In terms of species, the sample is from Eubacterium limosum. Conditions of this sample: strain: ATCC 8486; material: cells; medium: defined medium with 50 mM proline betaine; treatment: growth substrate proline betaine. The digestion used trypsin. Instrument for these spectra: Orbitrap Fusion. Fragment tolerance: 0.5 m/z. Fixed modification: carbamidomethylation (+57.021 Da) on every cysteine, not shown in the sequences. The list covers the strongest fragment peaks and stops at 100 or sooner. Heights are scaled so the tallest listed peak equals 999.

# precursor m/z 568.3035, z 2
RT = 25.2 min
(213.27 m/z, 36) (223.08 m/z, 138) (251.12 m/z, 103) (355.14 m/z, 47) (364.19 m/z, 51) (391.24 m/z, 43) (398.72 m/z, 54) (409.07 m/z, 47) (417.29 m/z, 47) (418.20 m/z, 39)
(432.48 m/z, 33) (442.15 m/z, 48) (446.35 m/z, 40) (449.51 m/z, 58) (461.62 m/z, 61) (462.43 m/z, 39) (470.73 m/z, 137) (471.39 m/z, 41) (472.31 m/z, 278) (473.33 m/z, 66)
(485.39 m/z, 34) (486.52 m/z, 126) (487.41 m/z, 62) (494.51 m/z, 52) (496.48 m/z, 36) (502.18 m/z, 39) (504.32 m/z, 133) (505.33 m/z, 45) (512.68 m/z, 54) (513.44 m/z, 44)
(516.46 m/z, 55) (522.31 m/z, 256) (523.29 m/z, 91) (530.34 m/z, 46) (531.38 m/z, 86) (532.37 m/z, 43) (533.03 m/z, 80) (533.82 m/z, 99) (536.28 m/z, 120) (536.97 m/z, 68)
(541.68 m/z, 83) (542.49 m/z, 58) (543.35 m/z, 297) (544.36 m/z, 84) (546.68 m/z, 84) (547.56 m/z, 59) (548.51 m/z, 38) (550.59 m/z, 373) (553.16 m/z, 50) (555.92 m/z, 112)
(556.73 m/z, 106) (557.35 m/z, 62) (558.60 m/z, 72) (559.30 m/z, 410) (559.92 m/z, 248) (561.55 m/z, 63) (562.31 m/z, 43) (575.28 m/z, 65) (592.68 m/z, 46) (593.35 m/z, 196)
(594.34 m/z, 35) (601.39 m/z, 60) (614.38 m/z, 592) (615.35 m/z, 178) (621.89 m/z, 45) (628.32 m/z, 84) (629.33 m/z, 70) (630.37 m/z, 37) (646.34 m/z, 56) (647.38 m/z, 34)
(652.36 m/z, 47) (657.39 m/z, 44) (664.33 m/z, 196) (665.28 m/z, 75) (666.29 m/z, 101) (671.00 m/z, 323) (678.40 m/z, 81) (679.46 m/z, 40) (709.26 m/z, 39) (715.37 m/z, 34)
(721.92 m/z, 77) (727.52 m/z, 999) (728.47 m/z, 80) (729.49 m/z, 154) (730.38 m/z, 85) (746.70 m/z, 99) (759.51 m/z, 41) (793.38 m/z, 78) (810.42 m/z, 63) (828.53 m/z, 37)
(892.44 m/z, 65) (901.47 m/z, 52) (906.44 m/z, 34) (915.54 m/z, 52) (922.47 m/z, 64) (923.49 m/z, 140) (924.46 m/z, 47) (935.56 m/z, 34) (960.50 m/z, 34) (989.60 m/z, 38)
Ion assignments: 472.31 [y4+]; 543.35 [y5+ +A]; 614.38 [y6+ +A]; 727.52 [y7+ +L]; 828.53 [y8+ +T]; 915.54 [y9+ +S]; 522.31 [b5+]; 593.35 [b6+ +A]; 664.33 [b7+ +A]; 989.60 [b10+ +PDL]; 391.24 [b4-H2O+]; 504.32 [b5-H2O+]; 575.28 [b6-H2O+]; 646.34 [b7-H2O+]; 559.30 [parent-H2O++]; 473.33 [y4+ 13C]; 505.33 [b5-H2O+ 13C]; 523.29 [b5+ 13C]; 544.36 [y5+ 13C]; 594.34 [b6+ 13C]; 615.35 [y6+ 13C]; 665.28 [b7+ 13C]; 728.47 [y7+ 13C]
Assignment: GYSTLAAPDLK
Estimated confidence: very strong, 99%
PTMs: none
Error: +0.3 ppm
Cleavages seen: 7 of 10
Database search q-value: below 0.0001
Precursor neutral mass: 1134.592 Da